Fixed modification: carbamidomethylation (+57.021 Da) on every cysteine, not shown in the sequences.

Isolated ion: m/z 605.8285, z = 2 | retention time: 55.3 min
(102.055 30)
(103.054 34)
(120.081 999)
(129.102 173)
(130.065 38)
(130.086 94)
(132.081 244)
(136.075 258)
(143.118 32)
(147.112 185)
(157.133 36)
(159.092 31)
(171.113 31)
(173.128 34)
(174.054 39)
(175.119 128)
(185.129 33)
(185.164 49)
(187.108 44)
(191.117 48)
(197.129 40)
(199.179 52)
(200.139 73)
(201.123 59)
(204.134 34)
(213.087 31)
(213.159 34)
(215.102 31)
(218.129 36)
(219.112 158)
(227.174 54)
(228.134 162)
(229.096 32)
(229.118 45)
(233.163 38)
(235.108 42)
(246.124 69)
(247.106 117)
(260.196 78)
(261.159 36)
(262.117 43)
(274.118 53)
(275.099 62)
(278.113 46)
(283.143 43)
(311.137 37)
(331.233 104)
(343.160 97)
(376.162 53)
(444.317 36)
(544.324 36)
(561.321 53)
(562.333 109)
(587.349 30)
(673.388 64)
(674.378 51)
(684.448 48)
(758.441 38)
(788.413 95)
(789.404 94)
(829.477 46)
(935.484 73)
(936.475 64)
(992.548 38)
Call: AFYALLDELR (0.90)
Modified residues: none; Chemical formula: C57H87N13O16; Precursor error: +2.5 ppm; Explained intensity: 34%; Bonds covered: 4 of 9; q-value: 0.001; Order not fixed by the main ion series: A1-F2, L5-L9
Assignments: E immonium at 102.055; F immonium at 120.081; Y immonium at 136.075; y1 at 175.119; a2 at 191.117; b2 at 219.112; y6 at 758.441; y7 at 829.477; y8 at 992.548

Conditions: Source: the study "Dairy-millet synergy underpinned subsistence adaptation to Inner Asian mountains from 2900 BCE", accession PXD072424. Dental calculus (5–10 mg) demineralized in 0.5 M EDTA, lysed in SDS/DTT buffer, FASP with urea washes, iodoacetamide alkylation, overnight trypsin digestion, C18 StageTip cleanup; label-free LC-MS/MS on a Q Exactive HF-X. Sample conditions: organism: Homo sapiens; material: dental calculus; extract: EDTA demineralization, FASP tryptic digest. The proteins had been digested by trypsin.